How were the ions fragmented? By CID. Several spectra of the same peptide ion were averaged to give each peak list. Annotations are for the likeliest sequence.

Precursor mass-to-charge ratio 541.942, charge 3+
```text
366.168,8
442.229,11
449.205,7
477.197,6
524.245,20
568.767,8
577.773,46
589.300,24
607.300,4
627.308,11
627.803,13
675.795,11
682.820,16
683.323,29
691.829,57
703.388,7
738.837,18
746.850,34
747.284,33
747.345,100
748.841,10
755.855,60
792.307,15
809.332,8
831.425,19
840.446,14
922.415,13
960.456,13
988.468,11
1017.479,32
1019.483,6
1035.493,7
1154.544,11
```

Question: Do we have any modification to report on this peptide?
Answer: No modifications to list.

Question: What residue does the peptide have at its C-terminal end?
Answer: Lysine, K.

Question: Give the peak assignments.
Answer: y4+ at 442.23, y5+ +F at 589.30, y7+ +EL at 831.43, y8+ +E at 960.46, y9+ +G at 1017.48, y10+ +H at 1154.54, y10++ at 577.77, y11++ +V at 627.31, y12++ +E at 691.83, y13++ +Q at 755.86, b5+ at 607.30, b8+ +GEE at 922.42, b9+ +L at 1035.49, y10-H2O++ at 568.77, y12-H2O++ at 682.82, y12-NH3++ at 683.32, y13-H2O++ at 746.85, y13-NH3++ at 747.35, int(EVH) at 366.17, y11++ M+1 at 627.80

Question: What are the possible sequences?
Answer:
  IQEVHGEELFTHGK	secure, 99%

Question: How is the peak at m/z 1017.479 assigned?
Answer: The ion y9+ gives the peak at m/z 1017.479; it corresponds to the last 9 residues (GEELFTHGK), charge 1+.

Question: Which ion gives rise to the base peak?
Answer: That's y13-NH3++ at m/z 747.345, in other words the last 13 residues (QEVHGEELFTHGK), charge 2+ after loss of ammonia.